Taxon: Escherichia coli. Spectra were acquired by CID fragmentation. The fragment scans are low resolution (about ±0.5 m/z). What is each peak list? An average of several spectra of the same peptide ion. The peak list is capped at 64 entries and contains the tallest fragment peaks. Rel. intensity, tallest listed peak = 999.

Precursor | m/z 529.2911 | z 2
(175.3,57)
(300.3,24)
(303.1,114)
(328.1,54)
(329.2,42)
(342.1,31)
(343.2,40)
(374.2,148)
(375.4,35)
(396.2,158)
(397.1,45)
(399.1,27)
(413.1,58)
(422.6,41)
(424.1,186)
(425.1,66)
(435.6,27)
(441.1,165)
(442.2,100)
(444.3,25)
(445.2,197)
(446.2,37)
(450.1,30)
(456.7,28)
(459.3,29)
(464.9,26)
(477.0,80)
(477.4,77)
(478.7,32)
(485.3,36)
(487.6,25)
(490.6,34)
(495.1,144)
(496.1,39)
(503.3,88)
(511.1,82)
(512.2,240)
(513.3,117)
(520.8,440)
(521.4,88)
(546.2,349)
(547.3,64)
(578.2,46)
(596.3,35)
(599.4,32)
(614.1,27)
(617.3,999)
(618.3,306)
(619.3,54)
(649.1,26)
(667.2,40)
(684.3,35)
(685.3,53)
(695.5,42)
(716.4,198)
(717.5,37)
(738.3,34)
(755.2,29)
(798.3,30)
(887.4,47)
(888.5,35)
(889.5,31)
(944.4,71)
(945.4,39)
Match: IGGNVATAAGAR
Confidence: secure, 99%
PTMs: none
Monoisotopic mass: 1056.5676 Da
Matched intensity: 62%
Protein's organism: Escherichia coli
Order taken from the database: G3-N4, G10-R12
Assignments:
y3: 303.1
b4: 342.1
y4: 374.2
y4 isotope: 375.4
a5: 413.1
b5-NH3: 424.1
b5-NH3 isotope: 425.1
b5: 441.1
y5: 445.2
y5 isotope: 446.2
b6-NH3: 495.1
b6-NH3 isotope: 496.1
b6: 512.2
y6: 546.2
y6 isotope: 547.3
b7-NH3: 596.3
y7: 617.3
y7 isotope: 618.3
b8-NH3: 667.2
b8: 684.3
y8: 716.4
y8 isotope: 717.5
b9-NH3: 738.3
y10: 887.4
y11: 944.4
y11 isotope: 945.4